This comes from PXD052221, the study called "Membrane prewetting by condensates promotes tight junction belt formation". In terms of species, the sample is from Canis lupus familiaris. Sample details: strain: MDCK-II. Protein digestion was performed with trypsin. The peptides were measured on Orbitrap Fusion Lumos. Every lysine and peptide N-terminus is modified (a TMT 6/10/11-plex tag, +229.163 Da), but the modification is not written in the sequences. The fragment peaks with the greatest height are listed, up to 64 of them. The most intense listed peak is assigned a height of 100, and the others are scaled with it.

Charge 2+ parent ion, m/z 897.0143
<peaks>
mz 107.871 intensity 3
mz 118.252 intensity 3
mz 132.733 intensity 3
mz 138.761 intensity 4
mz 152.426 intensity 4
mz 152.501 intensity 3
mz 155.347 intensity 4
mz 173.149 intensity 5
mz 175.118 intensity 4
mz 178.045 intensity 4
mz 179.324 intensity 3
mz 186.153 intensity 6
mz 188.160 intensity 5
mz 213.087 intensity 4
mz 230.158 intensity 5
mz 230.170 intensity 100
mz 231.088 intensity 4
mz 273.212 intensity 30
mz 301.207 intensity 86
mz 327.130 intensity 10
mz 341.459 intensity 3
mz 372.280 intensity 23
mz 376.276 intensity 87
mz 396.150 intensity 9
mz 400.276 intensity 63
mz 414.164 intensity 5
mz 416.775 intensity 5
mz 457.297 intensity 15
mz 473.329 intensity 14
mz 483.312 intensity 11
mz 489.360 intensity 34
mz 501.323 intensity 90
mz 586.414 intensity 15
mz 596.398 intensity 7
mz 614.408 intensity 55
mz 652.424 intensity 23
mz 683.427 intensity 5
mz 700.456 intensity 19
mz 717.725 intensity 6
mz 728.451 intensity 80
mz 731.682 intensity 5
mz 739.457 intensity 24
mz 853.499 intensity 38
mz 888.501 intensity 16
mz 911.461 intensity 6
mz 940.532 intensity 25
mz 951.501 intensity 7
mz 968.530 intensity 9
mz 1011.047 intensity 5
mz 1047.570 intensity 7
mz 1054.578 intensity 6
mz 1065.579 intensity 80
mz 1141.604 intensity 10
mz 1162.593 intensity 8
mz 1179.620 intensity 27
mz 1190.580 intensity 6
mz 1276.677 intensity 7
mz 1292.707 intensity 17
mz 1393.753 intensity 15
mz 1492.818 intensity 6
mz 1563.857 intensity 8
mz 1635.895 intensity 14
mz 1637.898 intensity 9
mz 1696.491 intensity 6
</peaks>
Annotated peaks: y1 = 376.276, y2 = 489.360, y3 = 652.424, y4 = 739.457, y5 = 853.499, y6 = 968.530, y7 = 1065.579, y8 = 1179.620, y9 = 1292.707, y10 = 1393.753, y11 = 1492.818, b1 = 301.207, b2 = 400.276, b3 = 501.323, b4 = 614.408, b5 = 728.451, b7 = 940.532, b8 = 1054.578, b9 = 1141.604, y6-17 = 951.501, y7-18 = 1047.570, y8-17 = 1162.593, b3-18 = 483.312, b4-18 = 596.398, a1 = 273.212, a2 = 372.280, a3 = 473.329, a4 = 586.414, a5 = 700.456, precursor-17(2+) = 888.501, internal PD = 213.087, internal NPD = 327.130, internal PDNS = 414.164, whole tag = 230.170
Candidate: AVTLNPDNSYIK [99%]
Protein: Interferon induced protein with tetratricopeptide repeats 5 (IFIT5, A0A8C0TZD0); Taxon: Canis lupus; Precursor neutral mass: 1792.014 Da